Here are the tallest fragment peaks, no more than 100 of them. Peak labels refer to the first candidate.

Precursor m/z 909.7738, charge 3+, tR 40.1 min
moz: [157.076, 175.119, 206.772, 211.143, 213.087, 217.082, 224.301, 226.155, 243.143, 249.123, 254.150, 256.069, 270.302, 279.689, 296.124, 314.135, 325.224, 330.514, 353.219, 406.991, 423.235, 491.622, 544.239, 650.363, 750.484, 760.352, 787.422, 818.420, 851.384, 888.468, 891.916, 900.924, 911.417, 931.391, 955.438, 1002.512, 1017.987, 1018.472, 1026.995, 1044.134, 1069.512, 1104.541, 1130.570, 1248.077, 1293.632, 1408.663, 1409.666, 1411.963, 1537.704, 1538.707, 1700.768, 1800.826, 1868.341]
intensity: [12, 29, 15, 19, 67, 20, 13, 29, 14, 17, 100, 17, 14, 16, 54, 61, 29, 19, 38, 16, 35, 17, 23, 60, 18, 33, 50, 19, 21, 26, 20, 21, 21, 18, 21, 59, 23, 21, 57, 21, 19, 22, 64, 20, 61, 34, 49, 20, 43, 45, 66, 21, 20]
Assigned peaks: {"y_1": 175.119, "y_3": 423.235, "y_5": 650.363, "y_6": 787.422, "y_7": 888.468, "y_8": 1002.512, "y_9": 1130.570, "y_10": 1293.632, "y_11": 1408.663, "y_12": 1537.704, "y_13": 1700.768, "y_17^2": 1026.995, "b_2": 211.143, "y_12-H2O^2": 760.352, "y_14-NH3^2": 891.916, "y_17-H2O^2": 1017.987, "y_17-NH3^2": 1018.472, "internal PD": 213.087, "internal DT": 217.082, "internal TF": 249.123, "internal PGV": 254.150, "internal PDT-H2O": 296.124, "internal PDT": 314.135, "internal PGVV": 353.219, "y_11 13C": 1409.666, "y_12 13C": 1538.707}
Top hit: LPDTFTPGVVYEDYQNTHNITFR
Certainty: very high
Monoisotopic mass: 2726.2976 Da | Mass error: +0.7 ppm | Cleavages seen: 13 of 22 | From protein: Candidate beta-1,3-glucanase Glycoside hydrolase family 16 (Fjoh_4177, A5FC91) | Residues: 720-742 | Taxon: Flavobacterium johnsoniae | Neutral mass: 2726.300 Da | Stretches of unproven order: L1-P2, D3-T6, P7-V10, N19-I20, T21-F22

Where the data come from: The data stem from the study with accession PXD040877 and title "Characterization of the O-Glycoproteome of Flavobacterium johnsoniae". Taxon: Flavobacterium johnsoniae UW101. Conditions of this sample: strain: UW101; extract: SDS-PAGE gel bands, trypsin digest. Proteins were cut into peptides with trypsin. Instrument of acquisition: Orbitrap Fusion Lumos.